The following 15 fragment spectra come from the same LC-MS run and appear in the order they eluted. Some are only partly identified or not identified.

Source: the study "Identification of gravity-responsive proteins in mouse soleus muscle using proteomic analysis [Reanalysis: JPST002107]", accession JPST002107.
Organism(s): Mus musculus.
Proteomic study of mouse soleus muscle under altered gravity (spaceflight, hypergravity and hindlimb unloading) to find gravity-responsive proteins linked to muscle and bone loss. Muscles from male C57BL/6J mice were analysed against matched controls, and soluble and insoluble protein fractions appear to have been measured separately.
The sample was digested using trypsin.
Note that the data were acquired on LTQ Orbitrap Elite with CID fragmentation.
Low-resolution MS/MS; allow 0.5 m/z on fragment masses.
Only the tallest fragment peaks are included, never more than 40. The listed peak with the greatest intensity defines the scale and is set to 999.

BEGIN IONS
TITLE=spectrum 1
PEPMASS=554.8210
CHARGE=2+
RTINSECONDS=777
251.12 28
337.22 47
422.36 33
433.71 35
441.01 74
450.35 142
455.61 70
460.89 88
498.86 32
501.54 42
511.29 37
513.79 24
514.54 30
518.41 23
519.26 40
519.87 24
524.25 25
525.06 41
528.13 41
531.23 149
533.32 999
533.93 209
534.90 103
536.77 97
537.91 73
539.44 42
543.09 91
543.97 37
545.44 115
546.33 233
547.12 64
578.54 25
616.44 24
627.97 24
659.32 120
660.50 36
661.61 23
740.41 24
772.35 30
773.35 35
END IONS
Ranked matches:
* AGAHLKGGAK[Carbamyl]R 80%
Peak labels: {"531.23": "y5", "659.32": "y6", "772.35": "y7", "337.22": "b4", "450.35": "b5", "660.50": "y6 isotope"}

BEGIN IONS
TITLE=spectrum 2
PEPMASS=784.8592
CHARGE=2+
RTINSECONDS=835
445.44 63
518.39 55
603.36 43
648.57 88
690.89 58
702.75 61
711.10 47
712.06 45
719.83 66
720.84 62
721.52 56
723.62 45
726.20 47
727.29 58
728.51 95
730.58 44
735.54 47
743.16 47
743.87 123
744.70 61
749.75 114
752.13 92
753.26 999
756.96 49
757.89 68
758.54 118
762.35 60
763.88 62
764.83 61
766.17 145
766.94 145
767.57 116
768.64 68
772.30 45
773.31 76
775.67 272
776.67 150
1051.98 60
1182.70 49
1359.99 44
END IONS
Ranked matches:
* [Carbamidomethyl]-SEEDM[Oxidation]KGSEDLKK 30%
* SE[Carbamidomethyl]EDM[Oxidation]KGSEDLKK 5%
Peak labels, taking the likeliest candidate: {"719.83": "y6", "1051.98": "y9", "518.39": "b4", "702.75": "y6-NH3", "775.67": "b6-H2O"}

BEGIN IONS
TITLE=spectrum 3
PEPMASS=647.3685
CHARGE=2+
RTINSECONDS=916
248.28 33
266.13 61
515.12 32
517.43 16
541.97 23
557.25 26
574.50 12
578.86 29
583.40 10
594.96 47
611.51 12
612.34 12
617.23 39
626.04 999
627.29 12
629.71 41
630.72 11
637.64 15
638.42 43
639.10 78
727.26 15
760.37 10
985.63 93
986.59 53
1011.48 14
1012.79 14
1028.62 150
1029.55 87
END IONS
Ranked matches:
* HKPK[Carbamyl]ATAEQLK 85%
Chemical formula: C56H96N18O17; Explained intensity: 22%; Source protein: Albumin (Alb, P07724); Residues: 559-569; Order not shown by the fragments: P3-K11
Peak labels: {"1028.62": "y9", "515.12": "y9²⁺", "578.86": "y10²⁺", "266.13": "b2", "248.28": "b2-H2O", "638.42": "precursor-H2O²⁺", "1029.55": "y9 isotope"}

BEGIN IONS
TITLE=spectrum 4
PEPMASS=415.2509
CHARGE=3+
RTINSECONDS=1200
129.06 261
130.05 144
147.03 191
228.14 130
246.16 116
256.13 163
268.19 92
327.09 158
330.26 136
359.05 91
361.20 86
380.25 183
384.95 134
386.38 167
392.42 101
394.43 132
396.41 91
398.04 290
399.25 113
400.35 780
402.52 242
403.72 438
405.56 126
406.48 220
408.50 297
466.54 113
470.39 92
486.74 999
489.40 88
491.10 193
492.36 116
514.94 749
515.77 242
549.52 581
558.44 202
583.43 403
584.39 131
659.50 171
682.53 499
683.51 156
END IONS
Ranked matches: no peptide assigned

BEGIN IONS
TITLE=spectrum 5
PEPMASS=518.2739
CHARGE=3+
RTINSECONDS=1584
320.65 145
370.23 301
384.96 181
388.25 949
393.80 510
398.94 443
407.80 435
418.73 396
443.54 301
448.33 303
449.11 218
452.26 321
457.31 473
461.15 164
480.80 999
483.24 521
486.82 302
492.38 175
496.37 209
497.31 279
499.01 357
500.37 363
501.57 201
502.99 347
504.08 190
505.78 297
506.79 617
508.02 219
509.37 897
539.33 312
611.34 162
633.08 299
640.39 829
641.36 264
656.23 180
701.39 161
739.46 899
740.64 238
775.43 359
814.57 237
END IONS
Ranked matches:
* K[Carbamyl]GEKNTIVTSYNR 40%
* KGEK[Carbamyl]NTIVTSYNR 35%
* [Carbamyl]-KGEKNTIVTSYNR 10%
Source protein: Aconitate hydratase, mitochondrial (Aco2, Q99KI0); Residues: 462-474
Peak labels, taking the likeliest candidate: {"452.26": "y3", "539.33": "y4", "640.39": "y5", "320.65": "y5²⁺", "739.46": "y6", "370.23": "y6²⁺", "701.39": "b6", "814.57": "b7", "407.80": "b7²⁺", "457.31": "b8²⁺", "633.08": "b11²⁺", "641.36": "y5 isotope", "740.64": "y6 isotope"}

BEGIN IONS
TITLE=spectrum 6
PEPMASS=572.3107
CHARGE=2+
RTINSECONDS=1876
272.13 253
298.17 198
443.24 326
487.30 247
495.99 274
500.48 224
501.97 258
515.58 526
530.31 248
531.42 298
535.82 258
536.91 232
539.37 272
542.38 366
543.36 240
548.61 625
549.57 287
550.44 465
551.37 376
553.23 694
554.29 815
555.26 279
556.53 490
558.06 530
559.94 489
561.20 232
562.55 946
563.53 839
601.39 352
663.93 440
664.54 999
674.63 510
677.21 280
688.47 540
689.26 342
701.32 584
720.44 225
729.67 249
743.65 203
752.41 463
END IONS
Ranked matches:
* DGSVAIASK[Carbamyl]PR 30%
Peak labels: {"272.13": "y2", "443.24": "y3", "530.31": "y4", "601.39": "y5", "701.32": "b8"}

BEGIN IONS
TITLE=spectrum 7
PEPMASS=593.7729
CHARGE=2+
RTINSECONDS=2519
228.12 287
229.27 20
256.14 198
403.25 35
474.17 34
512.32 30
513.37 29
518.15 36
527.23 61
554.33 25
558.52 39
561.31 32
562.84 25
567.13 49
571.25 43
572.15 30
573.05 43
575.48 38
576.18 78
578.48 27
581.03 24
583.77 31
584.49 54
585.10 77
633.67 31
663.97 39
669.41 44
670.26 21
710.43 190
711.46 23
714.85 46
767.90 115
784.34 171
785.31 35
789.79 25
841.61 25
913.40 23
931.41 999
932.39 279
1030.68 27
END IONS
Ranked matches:
* [Carbamidomethyl]-VVFDDTYDR 80%
Peak labels: {"554.33": "y4", "669.41": "y5", "784.34": "y6", "931.41": "y7", "256.14": "b2", "403.25": "b3", "518.15": "b4", "913.40": "y7-H2O", "228.12": "a2", "670.26": "y5 isotope", "785.31": "y6 isotope", "932.39": "y7 isotope"}

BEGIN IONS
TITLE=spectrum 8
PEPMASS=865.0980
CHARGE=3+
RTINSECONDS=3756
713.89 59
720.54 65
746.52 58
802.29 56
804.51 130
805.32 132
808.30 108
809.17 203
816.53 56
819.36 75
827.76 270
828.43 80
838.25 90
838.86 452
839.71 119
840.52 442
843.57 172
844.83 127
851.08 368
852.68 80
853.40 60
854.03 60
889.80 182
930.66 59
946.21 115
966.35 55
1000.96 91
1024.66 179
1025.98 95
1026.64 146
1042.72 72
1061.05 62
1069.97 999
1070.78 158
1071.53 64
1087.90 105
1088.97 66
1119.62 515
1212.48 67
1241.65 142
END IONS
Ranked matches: no peptide assigned

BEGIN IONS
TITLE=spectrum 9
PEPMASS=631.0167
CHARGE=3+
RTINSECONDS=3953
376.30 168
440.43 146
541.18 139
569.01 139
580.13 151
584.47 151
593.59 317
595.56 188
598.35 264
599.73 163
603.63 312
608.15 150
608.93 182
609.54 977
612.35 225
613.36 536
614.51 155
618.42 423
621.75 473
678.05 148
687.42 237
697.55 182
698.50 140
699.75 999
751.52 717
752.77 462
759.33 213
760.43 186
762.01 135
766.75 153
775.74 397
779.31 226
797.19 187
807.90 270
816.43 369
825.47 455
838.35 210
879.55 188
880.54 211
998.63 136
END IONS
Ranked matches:
* [Carbamyl]-AKVEQVLSLEPQHELK 25%
* AK[Carbamyl]VEQVLSLEPQHELK 10%
Peak labels, taking the likeliest candidate: {"751.52": "y6", "376.30": "y6²⁺", "880.54": "y7", "541.18": "y9²⁺", "775.74": "y13²⁺", "816.43": "b14²⁺"}

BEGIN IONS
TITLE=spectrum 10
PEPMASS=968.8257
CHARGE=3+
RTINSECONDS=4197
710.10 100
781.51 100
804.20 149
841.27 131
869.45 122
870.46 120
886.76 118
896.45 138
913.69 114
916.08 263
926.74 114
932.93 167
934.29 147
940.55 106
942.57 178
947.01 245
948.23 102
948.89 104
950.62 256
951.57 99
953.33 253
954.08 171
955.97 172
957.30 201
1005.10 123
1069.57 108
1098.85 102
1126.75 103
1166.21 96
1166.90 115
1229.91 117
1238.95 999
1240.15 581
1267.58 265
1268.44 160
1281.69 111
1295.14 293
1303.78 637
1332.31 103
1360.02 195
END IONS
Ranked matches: unidentified

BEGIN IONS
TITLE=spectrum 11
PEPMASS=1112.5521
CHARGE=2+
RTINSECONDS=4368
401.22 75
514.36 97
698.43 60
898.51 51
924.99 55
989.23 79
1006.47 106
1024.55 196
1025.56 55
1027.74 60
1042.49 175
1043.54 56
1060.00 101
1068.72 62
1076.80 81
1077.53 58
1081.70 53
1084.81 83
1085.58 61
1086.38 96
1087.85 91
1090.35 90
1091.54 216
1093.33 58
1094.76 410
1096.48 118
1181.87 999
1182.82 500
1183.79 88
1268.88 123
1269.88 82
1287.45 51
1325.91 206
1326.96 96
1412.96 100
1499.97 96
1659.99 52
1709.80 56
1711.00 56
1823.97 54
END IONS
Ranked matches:
* VFESTC[Carbamidomethyl]SSGSPGSNQALLLLR with an M+1 precursor 60%
* VFESTC[Carbamidomethyl]SSGSPGSN[Deamidated]QALLLLR 5%
* VFESTC[Carbamidomethyl]SSGSPGSNQ[Deamidated]ALLLLR 5%
Peak labels, taking the likeliest candidate: {"514.36": "y4", "1027.74": "y9", "1084.81": "y10", "1181.87": "y11", "1268.88": "y12", "1325.91": "y13", "1412.96": "y14", "1499.97": "y15", "1659.99": "y16", "989.23": "y19²⁺", "898.51": "b8", "1042.49": "b10", "1709.80": "b17", "1024.55": "b10-H2O", "1043.54": "b10 isotope", "1182.82": "y11 isotope", "1269.88": "y12 isotope", "1326.96": "y13 isotope", "1711.00": "b17 isotope"}

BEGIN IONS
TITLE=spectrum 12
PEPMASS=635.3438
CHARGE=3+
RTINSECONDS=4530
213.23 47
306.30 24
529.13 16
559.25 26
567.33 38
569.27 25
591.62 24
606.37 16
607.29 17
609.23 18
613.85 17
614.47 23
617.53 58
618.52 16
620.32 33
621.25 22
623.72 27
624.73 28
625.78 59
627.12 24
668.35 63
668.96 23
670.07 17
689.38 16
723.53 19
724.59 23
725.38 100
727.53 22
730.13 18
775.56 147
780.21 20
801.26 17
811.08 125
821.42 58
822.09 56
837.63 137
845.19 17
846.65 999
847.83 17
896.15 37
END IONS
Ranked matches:
* IVAATLSDPELFK[Carbamidomethyl]EWK 35%
* IVAATLSDPELFKE[Carbamidomethyl]WK 15%
* IVAATLSDPE[Carbamidomethyl]LFKEWK 15%
Peak labels, taking the likeliest candidate: {"567.33": "y8²⁺", "624.73": "y9²⁺", "668.35": "y10²⁺", "775.56": "y12²⁺", "811.08": "y13²⁺", "846.65": "y14²⁺", "896.15": "y15²⁺", "213.23": "b2", "569.27": "b6", "837.63": "y14-H2O²⁺", "620.32": "b12-H2O²⁺"}

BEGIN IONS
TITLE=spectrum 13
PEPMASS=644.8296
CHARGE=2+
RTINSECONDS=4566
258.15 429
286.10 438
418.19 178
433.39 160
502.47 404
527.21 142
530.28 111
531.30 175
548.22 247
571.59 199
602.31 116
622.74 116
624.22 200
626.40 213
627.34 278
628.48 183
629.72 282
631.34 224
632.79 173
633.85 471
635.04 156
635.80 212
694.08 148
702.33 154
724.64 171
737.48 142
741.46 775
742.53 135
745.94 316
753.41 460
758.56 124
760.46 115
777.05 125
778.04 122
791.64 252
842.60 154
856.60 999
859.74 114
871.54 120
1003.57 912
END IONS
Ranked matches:
* D[Carbamidomethyl]LFDPIIQDR 35%
* [Carbamidomethyl]-DLFDPIIQDR 35%
Peak labels, taking the likeliest candidate: {"418.19": "y3", "531.30": "y4", "741.46": "y6", "856.60": "y7", "1003.57": "y8", "502.47": "y8²⁺", "286.10": "b2", "548.22": "b4", "871.54": "b7", "626.40": "y5-H2O", "530.28": "b4-H2O", "258.15": "a2", "627.34": "b5-H2O or y5-NH3", "635.80": "precursor-H2O²⁺", "742.53": "y6 isotope"}

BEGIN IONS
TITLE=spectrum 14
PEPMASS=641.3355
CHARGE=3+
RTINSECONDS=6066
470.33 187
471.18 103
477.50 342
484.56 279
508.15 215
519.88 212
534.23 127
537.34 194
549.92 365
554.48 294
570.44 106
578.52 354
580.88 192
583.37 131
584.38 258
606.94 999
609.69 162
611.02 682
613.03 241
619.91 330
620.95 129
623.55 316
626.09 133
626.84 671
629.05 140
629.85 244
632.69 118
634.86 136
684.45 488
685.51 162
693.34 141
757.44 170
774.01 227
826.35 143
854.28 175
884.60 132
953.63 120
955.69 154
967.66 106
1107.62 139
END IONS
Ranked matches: unassigned

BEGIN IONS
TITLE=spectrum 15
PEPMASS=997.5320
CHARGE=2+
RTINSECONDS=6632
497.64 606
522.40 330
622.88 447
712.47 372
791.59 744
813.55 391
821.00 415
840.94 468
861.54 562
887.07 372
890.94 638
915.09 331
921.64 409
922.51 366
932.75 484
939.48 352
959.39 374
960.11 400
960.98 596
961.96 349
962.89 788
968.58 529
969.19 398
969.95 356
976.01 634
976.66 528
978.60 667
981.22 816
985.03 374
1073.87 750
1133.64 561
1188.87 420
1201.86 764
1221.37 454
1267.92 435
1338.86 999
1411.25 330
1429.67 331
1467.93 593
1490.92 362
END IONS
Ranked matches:
* [Carbamyl]-TVAVLEHQLVEVEETVR 55%
Peak labels: {"861.54": "y7", "1073.87": "y9", "1201.86": "y10", "1338.86": "y11", "1467.93": "y12", "840.94": "y14²⁺", "921.64": "b8", "1133.64": "b10", "1490.92": "b13"}